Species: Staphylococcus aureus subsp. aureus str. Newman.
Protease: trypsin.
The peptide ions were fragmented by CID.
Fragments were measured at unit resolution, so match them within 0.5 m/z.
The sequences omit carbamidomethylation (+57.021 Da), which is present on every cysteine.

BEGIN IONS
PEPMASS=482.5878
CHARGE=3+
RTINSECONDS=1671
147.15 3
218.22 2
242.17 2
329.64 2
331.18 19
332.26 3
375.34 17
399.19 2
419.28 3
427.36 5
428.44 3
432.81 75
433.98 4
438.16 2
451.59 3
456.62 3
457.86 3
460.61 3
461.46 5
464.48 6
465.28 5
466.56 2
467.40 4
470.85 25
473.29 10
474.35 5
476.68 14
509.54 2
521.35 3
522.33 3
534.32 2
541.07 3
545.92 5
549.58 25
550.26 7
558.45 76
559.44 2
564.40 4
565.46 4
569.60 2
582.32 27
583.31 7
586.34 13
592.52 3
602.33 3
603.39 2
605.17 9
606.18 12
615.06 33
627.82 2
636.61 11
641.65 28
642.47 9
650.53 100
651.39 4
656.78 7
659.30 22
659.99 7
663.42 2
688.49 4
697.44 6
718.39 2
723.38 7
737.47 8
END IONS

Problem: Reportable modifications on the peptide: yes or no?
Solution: No.

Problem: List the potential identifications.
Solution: QARPEDRFDIAK, probability 99%

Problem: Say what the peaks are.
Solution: 147.15 = y1, 218.22 = y2, 331.18 = y3, 375.34 = y6^2, 432.81 = y7^2, 476.68 = precursor-18^3, 549.58 = b9-18^2, 558.45 = b9^2, 582.32 = b5, 583.31 = b5 iso1, 615.06 = b10^2, 650.53 = b11^2, 659.30 = y11^2, 697.44 = b6

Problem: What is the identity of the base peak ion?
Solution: The peak at m/z 650.53 is b11^2: the first 11 residues (QARPEDRFDIA), charge 2+.

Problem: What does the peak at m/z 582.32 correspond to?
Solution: The annotation at m/z 582.32 is b5, which stands for the first 5 residues (QARPE), charge 1+.

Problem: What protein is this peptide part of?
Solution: Uncharacterized protein (NWMN_0910, A0A0H3KC04), residues 4 to 15.